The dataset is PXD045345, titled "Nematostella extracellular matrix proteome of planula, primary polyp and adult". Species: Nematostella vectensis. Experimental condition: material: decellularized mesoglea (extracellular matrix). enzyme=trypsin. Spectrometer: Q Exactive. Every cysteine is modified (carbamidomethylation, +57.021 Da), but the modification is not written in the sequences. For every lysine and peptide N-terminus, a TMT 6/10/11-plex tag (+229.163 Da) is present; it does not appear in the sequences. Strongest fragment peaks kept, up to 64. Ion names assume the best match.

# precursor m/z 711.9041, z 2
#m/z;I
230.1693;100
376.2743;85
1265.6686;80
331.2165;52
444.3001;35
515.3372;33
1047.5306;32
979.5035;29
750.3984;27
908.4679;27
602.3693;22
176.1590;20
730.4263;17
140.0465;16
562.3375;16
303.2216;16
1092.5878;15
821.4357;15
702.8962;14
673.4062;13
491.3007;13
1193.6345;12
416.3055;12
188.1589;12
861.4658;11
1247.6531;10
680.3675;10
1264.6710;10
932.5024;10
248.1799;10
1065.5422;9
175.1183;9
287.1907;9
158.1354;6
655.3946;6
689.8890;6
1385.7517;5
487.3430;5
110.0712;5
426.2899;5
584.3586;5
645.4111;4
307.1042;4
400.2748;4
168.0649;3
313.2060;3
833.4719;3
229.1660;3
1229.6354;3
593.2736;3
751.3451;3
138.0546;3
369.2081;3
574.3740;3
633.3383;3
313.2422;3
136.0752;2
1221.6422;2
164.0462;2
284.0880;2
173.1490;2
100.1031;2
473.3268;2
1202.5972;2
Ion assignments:
y1 +K: 376.27
y2 +D: 491.30
y3 +A: 562.34
y5 +GM: 750.40
y6 +A: 821.44
y7 +S: 908.47
y8 +A: 979.50
y9 +I: 1092.59
b1 +T: 331.22
b2 +I: 444.30
b3 +A: 515.34
b4 +S: 602.37
b5 +A: 673.41
b6 +G: 730.43
b7 +M: 861.47
b8 +A: 932.50
b9 +D: 1047.53
b2-H2O: 426.29
b4-H2O: 584.36
b5-H2O: 655.39
a1: 303.22
a2: 416.31
a3: 487.34
a4: 574.37
a5: 645.41
a7: 833.47
prec-H2O^2: 702.90
intact tag: 230.17
Candidates, best first:
* TIASAGMADK, near certain
Formula: C55[13C]8H109N13[15N]2O19S
Precursor error: -1.2 ppm
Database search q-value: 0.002
Protein match: GMP reductase (NEMVEDRAFT_v1g227565, A7SWU4)
Position in protein: 101-110
Specificity: one end was not made by the enzyme
Order not fixed by the main ion series: none